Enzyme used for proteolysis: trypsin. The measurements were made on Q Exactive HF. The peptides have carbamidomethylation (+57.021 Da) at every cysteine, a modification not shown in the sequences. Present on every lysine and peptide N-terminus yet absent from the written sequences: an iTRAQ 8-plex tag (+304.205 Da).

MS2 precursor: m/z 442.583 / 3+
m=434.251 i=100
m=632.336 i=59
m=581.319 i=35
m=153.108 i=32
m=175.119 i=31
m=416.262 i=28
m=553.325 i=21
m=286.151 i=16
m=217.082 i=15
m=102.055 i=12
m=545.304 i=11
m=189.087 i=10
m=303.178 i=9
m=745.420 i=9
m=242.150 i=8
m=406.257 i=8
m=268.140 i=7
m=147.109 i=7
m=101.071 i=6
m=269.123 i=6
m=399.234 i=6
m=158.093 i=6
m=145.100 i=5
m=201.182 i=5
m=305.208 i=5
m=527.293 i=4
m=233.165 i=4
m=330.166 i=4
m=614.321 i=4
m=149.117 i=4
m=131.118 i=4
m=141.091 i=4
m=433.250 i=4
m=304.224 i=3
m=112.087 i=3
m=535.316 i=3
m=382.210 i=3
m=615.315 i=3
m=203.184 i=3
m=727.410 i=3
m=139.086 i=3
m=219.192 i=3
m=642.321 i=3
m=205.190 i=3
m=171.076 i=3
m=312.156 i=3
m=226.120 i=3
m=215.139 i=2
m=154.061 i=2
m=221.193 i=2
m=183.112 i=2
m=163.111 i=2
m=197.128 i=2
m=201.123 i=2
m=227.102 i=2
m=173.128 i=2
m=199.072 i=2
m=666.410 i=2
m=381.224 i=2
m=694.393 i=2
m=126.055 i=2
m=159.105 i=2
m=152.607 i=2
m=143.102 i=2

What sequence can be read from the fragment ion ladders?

At charge 3+, a precursor m/z of 442.583 gives a neutral mass of 1324.727 Da.

y series, read from the C-terminus, beginning at water plus a proton (19.018):
y1 175.119: +156.101 = R
y2 303.178: +128.059 = Q
y3 416.262: +113.084 = L/I
y4 545.304: +129.042 = E
y5 632.336: +87.032 = S
y6 745.420: +113.084 = L/I
Step from the last y ion to MH+: 580.31 = possibly E + F, after taking off the terminal +304.21

The b-ion series, read from the N-terminus, with a start of 1.007 (one proton):
b1 434.251: +433.244 = E with the terminal +304.21
b2 581.319: +147.068 = F

Result: EFLSELQR, 1324.729 Da (calculated). The masses do not tell L from I, so that choice is not read from the ladders.

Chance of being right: 99%
Interpreted peaks: y1 +R (175.119); y2 +Q (303.178); y3 +L (416.262); y4 +E (545.304); y5 +S (632.336); y6 +L (745.420); b1 +E (434.251); b2 +F (581.319); y1-NH3 (158.093); y2-NH3 (286.151); y3-NH3 (399.234); y4-H2O (527.293); y5-H2O (614.321); y5-NH3 (615.315); y6-H2O (727.410); a1 (406.257); a2 (553.325); a3 (666.410); int. LS-CO (173.128); int. LS-H2O (183.112); int. SE-CO (189.087); int. SE-H2O (199.072); int. LS (201.123); int. SE (217.082); int. LQ (242.150); int. LSE-H2O (312.156); int. LSE (330.166); Q immonium (101.071); E immonium (102.055); R-NH3 immonium (112.087)